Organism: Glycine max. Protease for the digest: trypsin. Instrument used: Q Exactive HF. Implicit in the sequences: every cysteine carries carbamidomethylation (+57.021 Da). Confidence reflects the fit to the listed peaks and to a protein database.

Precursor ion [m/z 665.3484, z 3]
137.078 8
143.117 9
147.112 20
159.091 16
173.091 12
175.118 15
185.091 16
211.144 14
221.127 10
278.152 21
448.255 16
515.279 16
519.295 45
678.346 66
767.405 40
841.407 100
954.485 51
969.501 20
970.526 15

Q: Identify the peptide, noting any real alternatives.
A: KGDTLYYIATTTFAGLMK
Posterior probability: 0.99

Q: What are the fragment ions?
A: 147.11 (y1), 173.09 (internal AT), 278.15 (y2), 448.26 (y4), 515.28 (b5), 519.30 (y5), 678.35 (b6), 767.41 (y7), 841.41 (b7), 954.49 (b8), 969.50 (y9)

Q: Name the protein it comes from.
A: LysM domain-containing protein (LOC100804190, I1K380), residues 122 to 139.